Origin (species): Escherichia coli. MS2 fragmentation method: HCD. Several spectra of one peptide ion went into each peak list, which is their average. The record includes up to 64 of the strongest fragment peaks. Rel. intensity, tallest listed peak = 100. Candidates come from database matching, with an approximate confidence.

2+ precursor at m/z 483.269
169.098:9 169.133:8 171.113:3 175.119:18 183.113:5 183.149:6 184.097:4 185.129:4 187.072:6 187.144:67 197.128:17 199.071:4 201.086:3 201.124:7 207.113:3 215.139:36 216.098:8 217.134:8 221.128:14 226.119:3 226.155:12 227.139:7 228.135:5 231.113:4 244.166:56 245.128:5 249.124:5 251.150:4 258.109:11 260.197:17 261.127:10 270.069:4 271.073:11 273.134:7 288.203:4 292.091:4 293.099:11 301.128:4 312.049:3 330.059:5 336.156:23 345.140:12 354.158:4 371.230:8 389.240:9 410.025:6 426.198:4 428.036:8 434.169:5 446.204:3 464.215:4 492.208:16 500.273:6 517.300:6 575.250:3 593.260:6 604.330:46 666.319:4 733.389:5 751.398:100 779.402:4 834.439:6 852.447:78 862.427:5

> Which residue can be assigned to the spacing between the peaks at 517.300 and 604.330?
The gap equals 87.030 and corresponds to serine (S), which has a residue mass of 87.032.

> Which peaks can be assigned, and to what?
260.197: y2
389.240: y3
517.300: y4
604.330: y5
751.398: y6
852.447: y7
215.139: b2
371.230: y3-H2O
500.273: y4-NH3
733.389: y6-H2O
834.439: y7-H2O
197.128: b2-H2O
187.144: a2
216.098: internal-SQ
221.128: internal-TF-CO
231.113: internal-TF-H2O
249.124: internal-TF
258.109: internal-QE
336.156: internal-TFS
345.140: internal-SQE
464.215: internal-TFSQ
492.208: internal-FSQE

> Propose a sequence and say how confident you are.
ITFSQELK, confident

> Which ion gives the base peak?
m/z 751.398: y6, the last 6 residues (FSQELK), charge 1+.

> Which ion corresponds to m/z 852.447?
The ion y7 gives the peak at m/z 852.447; it corresponds to the last 7 residues (TFSQELK), charge 1+.